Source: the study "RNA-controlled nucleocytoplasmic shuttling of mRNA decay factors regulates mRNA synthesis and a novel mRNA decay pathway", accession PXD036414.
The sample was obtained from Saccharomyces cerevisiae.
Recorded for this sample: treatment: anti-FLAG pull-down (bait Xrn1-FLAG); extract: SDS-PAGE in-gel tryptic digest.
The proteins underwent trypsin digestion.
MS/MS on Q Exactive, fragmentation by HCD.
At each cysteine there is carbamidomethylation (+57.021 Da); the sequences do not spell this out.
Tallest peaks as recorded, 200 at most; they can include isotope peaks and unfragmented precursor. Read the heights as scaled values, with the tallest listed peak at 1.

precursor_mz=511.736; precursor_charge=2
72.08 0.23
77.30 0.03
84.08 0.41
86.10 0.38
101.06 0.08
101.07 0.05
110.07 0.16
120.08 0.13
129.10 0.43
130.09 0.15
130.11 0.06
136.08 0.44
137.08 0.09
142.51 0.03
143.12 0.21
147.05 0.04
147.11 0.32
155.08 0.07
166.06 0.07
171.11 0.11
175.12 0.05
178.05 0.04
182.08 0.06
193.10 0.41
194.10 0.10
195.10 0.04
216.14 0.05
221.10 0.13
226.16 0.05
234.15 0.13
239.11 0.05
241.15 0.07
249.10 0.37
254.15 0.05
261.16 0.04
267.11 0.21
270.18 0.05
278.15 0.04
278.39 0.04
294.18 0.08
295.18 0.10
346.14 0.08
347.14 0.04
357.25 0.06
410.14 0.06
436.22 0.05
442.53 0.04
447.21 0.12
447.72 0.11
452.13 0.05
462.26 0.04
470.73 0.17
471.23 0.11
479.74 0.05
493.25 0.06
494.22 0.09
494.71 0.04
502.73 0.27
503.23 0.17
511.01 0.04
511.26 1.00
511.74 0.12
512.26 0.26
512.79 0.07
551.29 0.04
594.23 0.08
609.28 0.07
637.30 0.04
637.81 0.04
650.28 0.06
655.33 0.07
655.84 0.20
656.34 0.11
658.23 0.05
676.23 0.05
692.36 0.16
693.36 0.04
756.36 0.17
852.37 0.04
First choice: EHFDM[Oxidation]LSK (99%)
Mods: oxidation on M5
Elemental formula: C44H67N11O15S
Bond coverage: 6 of 7
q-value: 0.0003
Species: Saccharomyces cerevisiae
Precursor neutral mass: 1021.457 Da
Order not shown by the fragments: D4-M5
Peak identities: y(1)-H2O = 129.10, imm. K-NH3 = 84.08, imm. L/I = 86.10, b(2)-H2O = 249.10, y(1) = 147.11, precursor-H2O 2+ = 502.73, b(2) = 267.11, precursor-H2O 2+ isotope = 503.23, y(6) = 756.36, imm. H = 110.07, y(6)-CH4SO = 692.36, y(1)-NH3 = 130.09, imm. F = 120.08, y(2) = 234.15, precursor 2+ = 511.74, y(7) 2+ = 447.21, y(7) 2+ isotope = 447.72, y(5) = 609.28, internal FDM[Oxidation] = 410.14, y(1)-H2O isotope = 130.11, b(5)-H2O = 658.23, a(2) = 239.11, y(2)-H2O = 216.14, b(5) = 676.23, precursor-CH4SO 2+ = 479.74, y(6)-CH4SO isotope = 693.36